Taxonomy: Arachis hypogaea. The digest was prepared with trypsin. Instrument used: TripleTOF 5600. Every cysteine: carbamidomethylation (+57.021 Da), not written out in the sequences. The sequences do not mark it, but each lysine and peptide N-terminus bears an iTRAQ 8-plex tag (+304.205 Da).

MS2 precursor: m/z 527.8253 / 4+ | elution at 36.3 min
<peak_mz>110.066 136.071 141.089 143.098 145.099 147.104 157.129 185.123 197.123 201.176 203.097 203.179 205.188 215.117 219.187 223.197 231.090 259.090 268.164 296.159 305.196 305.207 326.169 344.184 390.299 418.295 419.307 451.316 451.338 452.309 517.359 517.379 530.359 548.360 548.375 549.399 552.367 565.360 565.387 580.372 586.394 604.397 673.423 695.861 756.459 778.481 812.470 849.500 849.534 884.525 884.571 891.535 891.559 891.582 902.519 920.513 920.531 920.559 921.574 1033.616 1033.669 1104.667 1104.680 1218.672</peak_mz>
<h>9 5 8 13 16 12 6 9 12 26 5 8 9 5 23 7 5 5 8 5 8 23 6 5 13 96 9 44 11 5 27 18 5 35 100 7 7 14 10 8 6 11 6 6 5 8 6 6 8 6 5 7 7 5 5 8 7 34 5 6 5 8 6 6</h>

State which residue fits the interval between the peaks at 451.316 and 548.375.
The two peaks differ by 97.059; this matches proline (P), residue mass 97.053.

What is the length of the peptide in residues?
Number of residues: 15.

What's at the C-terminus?
K (lysine).

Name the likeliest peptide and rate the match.
IVSSTGALALTEIPK (0.99)

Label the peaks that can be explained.
390.299 (a1) | 418.295 (b1) | 451.316 (y1) | 517.359 (b2) | 530.359 (y2-H2O) | 548.375 (y2) | 586.394 (b3-H2O) | 604.397 (b3) | 673.423 (b4-H2O) | 849.500 (b6) | 891.535 (y5) | 902.519 (b7-H2O) | 920.531 (b7) | 1033.616 (b8) | 1104.667 (b9)

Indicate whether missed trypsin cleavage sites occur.
Zero missed sites.

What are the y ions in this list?
y1, y2 and y5.